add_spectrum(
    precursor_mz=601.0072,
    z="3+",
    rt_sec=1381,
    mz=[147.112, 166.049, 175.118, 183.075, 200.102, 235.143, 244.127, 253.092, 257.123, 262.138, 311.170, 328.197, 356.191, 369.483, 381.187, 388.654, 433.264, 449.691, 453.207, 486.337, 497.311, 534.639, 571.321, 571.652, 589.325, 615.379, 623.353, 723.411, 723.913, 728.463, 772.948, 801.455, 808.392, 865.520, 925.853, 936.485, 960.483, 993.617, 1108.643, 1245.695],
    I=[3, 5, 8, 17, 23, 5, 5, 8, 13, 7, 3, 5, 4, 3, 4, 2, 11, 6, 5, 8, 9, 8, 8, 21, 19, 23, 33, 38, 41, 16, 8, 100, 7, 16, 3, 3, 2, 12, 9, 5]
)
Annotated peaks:
- y1, 175.118
- b2-NH3, 183.075
- b2, 200.102
- int. DK, 244.127
- int. HD, 253.092
- b3, 257.123
- a4, 328.197
- b4, 356.191
- int. HDK, 381.187
- y7(2+), 433.264
- int. SIHD, 453.207
- y4, 486.337
- y8(2+), 497.311
- y14(3+), 534.639
- y5, 615.379
- y10(2+), 623.353
- y12(2+), 723.411
- y12(2+)+i, 723.913
- y6, 728.463
- y13(2+), 772.948
- y14(2+), 801.455
- b8, 808.392
- y7, 865.520
- b9, 936.485
- y8, 993.617
- y9, 1108.643
- y10, 1245.695
Proposed sequence: AQGVSIHDKHIEVIVR [99%]
Monoisotopic mass: 1800.0006 Da | Intensity explained: 83% | Backbone bonds with an ion: 11 of 15 | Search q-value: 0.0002 | Source protein: DNA-directed RNA polymerase subunit beta' (rpoC, A0QS66) | Species: Mycolicibacterium smegmatis | Measured neutral mass: 1800.000 Da

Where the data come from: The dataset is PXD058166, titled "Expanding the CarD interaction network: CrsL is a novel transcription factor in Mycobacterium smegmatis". Species sampled: Mycolicibacterium smegmatis. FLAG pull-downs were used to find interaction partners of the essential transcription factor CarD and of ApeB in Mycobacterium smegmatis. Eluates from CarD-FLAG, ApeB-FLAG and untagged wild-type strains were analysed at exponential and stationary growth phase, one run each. Sample details: material: cells; genotype: CarD-FLAG; treatment: anhydrotetracycline induction; dose: 1 ng/mL anhydrotetracycline; time: stationary phase (24 h); medium: Middlebrook 7H9 with 0.2% glycerol and 0.05% Tween 80; extract: anti-FLAG immunoprecipitation eluate. Proteolytic enzyme: trypsin. Setup: Orbitrap Fusion Lumos, HCD.